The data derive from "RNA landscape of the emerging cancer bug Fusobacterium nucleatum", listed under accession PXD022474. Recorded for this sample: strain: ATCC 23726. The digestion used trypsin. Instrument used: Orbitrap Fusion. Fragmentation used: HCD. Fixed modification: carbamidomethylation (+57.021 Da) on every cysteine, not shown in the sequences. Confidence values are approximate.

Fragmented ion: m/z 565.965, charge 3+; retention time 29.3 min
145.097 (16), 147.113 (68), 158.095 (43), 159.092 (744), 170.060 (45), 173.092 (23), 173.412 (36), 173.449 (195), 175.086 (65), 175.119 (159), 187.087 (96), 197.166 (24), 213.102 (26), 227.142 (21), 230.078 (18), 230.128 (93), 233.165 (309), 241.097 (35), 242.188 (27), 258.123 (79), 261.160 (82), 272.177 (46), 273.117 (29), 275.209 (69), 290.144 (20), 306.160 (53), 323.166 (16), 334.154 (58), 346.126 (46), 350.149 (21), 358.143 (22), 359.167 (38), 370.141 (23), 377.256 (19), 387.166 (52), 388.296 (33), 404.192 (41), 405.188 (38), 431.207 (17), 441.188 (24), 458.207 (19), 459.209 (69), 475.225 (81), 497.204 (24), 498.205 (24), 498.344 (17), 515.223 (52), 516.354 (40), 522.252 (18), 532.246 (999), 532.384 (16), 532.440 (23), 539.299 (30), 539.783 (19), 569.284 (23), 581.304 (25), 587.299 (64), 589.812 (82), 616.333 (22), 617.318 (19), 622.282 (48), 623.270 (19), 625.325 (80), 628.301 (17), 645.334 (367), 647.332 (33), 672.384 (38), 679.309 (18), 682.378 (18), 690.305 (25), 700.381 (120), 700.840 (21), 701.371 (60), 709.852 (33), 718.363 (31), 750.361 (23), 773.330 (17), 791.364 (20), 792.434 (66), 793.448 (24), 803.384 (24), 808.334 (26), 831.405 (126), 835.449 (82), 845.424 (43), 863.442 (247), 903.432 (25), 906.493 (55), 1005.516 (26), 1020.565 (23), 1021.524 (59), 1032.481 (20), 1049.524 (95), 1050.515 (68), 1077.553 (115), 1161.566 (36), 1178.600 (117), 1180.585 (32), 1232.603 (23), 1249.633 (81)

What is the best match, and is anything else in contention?
IFWATGNNFEQLKK
Chance of being right: 99%
Runners-up: -

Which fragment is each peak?
147.113 (y1), 159.092 (immonium W), 233.165 (a2), 261.160 (b2), 273.117 (int. TGN), 275.209 (y2), 387.166 (int. TGNN), 388.296 (y3), 498.344 (y4-H2O), 516.354 (y4), 539.299 (y9(2+)), 581.304 (y10-NH3(2+)), 589.812 (y10(2+)), 616.333 (y11-H2O(2+)), 625.325 (y11(2+)), 709.852 (y12-NH3(2+)), 718.363 (y12(2+)), 906.493 (y7), 1020.565 (y8), 1077.553 (y9), 1178.600 (y10), 1232.603 (y11-NH3), 1249.633 (y11)
Likely interfering peptide: KITEDLYWIGANDR (3+, m/z 565.29): 175.119 (y1), 242.188 (b2), 290.144 (y2), 404.192 (y3), 475.225 (y4), 532.246 (y5), 645.334 (y6), 1049.524 (b8)